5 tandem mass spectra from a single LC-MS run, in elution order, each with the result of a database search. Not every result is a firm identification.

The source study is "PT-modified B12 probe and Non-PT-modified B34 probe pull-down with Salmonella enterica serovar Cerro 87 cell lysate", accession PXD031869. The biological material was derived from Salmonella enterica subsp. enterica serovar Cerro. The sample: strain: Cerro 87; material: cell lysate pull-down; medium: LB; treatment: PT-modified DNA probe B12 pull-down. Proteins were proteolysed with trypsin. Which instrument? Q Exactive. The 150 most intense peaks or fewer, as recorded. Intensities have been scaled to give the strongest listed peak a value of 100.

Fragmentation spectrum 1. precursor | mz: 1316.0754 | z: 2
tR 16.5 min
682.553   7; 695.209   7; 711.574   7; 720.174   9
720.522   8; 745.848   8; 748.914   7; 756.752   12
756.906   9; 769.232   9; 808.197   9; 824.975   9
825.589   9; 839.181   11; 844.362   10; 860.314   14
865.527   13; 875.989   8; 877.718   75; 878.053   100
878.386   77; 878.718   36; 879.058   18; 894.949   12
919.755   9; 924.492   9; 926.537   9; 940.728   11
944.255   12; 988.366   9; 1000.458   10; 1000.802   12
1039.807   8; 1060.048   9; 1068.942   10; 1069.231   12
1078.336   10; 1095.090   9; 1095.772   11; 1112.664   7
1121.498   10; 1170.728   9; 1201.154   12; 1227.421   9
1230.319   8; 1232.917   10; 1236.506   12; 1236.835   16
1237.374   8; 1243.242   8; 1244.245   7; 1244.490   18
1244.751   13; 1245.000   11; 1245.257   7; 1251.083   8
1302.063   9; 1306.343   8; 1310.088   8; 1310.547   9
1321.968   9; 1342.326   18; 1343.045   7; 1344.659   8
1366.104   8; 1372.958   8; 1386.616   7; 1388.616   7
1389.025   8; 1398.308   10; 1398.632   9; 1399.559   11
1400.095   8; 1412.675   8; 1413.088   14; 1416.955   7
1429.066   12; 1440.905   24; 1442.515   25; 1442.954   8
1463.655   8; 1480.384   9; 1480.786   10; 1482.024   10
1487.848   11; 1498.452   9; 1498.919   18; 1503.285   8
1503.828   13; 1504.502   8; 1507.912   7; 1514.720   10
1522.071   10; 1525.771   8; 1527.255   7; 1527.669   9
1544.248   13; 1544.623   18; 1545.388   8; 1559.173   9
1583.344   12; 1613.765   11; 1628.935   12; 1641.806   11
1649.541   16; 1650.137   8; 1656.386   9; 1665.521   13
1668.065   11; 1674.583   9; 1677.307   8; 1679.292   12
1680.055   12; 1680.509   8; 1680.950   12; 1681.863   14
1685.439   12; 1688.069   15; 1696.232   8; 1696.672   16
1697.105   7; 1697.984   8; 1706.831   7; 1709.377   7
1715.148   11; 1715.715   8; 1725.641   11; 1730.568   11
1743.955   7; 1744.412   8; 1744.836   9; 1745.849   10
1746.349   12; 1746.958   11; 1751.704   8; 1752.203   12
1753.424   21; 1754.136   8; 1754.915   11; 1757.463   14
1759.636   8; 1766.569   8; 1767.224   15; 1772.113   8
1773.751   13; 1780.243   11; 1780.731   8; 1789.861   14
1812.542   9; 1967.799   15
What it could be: no confident match
Precursor neutral mass: 2630.136 Da

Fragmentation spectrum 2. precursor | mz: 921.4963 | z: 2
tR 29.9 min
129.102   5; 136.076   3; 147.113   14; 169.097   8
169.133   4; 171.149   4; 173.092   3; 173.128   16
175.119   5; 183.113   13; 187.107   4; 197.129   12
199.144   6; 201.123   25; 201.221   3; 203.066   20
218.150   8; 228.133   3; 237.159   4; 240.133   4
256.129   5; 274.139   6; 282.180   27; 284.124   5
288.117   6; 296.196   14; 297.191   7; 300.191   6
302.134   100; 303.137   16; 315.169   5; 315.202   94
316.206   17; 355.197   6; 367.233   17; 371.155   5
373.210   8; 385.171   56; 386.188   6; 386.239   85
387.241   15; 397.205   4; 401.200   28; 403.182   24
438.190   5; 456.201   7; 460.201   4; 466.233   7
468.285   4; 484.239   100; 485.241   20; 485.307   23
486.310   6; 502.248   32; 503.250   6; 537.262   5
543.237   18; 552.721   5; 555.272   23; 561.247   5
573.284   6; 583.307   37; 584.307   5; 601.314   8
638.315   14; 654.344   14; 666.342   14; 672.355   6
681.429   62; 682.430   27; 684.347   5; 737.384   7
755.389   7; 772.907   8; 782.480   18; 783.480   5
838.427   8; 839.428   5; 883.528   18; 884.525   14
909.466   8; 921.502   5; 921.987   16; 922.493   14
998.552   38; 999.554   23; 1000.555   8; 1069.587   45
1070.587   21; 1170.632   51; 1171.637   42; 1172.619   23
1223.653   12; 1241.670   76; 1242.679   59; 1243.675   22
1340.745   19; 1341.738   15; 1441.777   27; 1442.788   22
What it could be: unknown
Precursor neutral mass: 1840.978 Da

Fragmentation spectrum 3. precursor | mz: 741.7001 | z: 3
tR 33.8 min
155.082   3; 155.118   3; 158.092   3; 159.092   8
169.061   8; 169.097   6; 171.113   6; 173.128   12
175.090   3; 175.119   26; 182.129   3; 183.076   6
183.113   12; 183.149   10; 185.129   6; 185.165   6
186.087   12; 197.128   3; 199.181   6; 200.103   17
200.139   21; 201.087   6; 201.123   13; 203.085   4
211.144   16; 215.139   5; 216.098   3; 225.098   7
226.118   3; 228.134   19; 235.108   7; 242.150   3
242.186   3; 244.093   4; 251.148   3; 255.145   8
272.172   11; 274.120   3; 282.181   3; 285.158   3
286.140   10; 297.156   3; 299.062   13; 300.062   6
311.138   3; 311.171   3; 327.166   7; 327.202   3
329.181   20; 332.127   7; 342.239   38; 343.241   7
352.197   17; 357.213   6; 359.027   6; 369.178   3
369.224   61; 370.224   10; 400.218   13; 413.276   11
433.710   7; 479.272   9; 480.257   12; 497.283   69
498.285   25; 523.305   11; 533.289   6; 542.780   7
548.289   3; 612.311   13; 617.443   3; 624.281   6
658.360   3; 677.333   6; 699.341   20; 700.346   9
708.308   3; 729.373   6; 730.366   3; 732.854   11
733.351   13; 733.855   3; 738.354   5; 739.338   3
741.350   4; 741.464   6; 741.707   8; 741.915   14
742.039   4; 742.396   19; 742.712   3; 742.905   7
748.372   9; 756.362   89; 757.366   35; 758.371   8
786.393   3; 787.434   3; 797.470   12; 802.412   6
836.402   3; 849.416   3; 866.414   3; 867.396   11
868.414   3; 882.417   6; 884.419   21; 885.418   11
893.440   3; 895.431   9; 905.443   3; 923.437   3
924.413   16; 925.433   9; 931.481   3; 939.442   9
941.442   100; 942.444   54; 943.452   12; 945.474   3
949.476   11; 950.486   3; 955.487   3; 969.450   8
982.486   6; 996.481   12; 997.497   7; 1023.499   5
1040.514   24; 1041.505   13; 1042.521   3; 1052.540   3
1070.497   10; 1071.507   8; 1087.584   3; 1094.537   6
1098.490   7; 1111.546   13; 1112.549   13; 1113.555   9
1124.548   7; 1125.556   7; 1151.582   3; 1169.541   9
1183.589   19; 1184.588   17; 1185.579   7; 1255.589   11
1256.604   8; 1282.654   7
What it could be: unassigned
Precursor neutral mass: 2222.078 Da

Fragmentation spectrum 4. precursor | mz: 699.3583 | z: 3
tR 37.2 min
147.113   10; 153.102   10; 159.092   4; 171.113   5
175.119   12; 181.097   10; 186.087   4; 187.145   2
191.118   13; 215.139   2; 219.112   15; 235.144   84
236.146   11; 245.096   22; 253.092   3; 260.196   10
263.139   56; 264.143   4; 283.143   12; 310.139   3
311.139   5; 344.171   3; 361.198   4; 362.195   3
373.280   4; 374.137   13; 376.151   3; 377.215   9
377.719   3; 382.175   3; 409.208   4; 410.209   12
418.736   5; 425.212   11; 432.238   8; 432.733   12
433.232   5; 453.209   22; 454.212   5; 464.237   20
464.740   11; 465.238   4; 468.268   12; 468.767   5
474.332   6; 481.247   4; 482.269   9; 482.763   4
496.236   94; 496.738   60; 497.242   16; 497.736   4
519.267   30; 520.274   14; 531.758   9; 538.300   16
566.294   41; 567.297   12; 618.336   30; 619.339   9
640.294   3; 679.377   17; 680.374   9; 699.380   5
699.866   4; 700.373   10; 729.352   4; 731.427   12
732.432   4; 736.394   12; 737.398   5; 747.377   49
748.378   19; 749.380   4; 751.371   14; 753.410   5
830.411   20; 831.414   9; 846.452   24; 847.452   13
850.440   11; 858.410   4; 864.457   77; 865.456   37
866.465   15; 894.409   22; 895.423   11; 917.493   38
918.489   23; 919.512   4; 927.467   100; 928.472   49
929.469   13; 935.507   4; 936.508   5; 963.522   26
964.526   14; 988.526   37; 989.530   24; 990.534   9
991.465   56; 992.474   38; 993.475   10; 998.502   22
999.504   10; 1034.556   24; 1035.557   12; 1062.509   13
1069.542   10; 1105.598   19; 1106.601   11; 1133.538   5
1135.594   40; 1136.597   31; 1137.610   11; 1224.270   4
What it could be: unknown
Precursor neutral mass: 2095.053 Da
Seems to contain ions of: VYFAADEQTLLK, charge 2, m/z 699.37; its peaks: 147.113 is y1 | 260.196 is y2 | 263.139 is b2 | 373.280 is y3 | 410.209 is b3 | 474.332 is y4 | 481.247 is b4 | 731.427 is y6 | 846.452 is y7 | 917.493 is y8 | 988.526 is y9 | 1135.594 is y10

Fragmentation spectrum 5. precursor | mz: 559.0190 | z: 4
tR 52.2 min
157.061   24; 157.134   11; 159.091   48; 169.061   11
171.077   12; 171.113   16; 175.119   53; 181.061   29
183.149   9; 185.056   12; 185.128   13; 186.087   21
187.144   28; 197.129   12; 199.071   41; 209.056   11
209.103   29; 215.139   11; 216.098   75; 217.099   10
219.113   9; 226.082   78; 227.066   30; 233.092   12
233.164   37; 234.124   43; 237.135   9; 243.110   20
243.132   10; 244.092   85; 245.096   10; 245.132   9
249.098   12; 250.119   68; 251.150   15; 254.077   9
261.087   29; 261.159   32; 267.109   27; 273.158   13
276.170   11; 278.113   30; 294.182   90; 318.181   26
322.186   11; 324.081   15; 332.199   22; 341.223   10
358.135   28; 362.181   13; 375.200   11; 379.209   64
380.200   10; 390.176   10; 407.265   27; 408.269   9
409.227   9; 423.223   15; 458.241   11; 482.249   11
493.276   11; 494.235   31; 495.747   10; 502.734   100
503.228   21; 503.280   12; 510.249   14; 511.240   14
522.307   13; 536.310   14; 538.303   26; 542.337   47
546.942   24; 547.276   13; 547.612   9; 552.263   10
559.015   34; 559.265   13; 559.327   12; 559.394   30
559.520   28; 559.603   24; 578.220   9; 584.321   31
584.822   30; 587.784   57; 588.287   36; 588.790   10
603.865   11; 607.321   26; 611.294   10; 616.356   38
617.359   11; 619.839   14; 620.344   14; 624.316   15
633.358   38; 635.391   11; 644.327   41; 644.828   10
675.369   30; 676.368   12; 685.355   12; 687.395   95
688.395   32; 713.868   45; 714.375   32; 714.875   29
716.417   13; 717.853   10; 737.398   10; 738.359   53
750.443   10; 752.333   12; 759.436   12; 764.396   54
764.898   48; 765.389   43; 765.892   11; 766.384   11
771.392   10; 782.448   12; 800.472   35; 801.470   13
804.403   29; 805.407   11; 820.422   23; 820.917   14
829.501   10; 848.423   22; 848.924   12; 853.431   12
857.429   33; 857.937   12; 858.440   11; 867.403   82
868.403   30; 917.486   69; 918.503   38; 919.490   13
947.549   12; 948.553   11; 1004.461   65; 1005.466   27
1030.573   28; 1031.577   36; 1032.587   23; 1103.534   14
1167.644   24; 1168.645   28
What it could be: no reliable match
Precursor neutral mass: 2232.047 Da